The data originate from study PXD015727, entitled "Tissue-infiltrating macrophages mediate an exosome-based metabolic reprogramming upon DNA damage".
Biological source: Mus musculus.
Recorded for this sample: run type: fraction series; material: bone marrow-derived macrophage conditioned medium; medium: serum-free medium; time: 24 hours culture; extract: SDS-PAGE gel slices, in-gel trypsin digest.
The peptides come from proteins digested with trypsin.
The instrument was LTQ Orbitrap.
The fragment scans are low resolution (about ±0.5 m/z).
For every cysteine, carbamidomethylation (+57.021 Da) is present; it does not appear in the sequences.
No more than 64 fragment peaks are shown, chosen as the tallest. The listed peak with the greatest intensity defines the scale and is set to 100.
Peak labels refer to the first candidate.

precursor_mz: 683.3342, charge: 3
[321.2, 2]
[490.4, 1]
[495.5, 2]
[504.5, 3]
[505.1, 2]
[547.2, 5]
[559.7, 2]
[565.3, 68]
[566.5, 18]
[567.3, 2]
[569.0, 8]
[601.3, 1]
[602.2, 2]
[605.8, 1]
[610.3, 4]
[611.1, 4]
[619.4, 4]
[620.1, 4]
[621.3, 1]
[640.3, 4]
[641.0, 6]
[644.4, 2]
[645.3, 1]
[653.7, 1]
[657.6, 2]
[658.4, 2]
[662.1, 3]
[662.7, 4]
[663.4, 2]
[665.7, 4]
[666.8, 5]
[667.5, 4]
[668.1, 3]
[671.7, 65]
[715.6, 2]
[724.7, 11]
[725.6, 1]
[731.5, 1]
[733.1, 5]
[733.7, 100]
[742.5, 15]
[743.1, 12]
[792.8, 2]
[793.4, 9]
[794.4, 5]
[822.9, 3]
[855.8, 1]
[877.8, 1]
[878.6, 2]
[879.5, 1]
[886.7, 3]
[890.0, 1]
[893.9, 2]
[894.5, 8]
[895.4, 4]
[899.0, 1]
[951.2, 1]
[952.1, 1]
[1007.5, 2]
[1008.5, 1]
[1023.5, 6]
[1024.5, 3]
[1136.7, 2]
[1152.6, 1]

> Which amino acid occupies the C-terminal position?
Lysine (K).

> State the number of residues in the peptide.
Residues: 17.

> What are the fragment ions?
565.3,y5
793.4,y7
894.5,y8
1023.5,y9
1152.6,y10
822.9,y14 2+
886.7,y15 2+
742.5,b12 2+
547.2,y5-H2O
644.4,b5-H2O
619.4,b10-H2O 2+
733.7,b12-H2O 2+ or b12-NH3 2+
566.5,y5 M+1
794.4,y7 M+1
895.4,y8 M+1
1024.5,y9 M+1

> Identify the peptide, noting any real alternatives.
EFKKESFEETLDPFSSK
ID confidence: 99%